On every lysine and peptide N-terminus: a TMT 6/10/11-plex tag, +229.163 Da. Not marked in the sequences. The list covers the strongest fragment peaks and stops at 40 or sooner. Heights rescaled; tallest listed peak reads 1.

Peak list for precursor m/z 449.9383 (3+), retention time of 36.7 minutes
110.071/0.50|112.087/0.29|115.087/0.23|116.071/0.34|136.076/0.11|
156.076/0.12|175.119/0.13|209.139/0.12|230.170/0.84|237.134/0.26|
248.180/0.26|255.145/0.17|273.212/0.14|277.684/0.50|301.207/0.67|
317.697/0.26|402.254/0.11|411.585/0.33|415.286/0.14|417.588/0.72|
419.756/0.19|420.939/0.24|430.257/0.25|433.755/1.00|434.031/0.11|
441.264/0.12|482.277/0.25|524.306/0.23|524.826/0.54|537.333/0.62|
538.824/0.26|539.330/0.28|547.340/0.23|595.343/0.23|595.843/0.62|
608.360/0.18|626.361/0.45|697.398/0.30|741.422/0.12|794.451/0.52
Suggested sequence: APRSQPPLPR
Conf.: 0.60
Also possible: ARPSQPPLPR - 0.15
Two adjacent residues could be the other way round.
Measured neutral mass: 1346.793 Da
Peak labels for the leading candidate:
- b6++, 433.76
- intact tag, 230.17
- b1, 301.21
- b3-NH3, 537.33
- y7, 794.45
- b3++, 277.68
- imm R-NH3, 112.09
- b8++ isotope, 539.33
- b8++, 538.82
- b7++, 482.28
- y9++, 524.31
- y2-NH3, 255.15
- a1, 273.21
- y1, 175.12

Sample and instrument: Biological source: Homo sapiens. Experimental condition: strain: IPC-298; material: melanoma cells. The digestion used trypsin. The measurements used Orbitrap Exploris 480 as the mass spectrometer and HCD for fragmentation.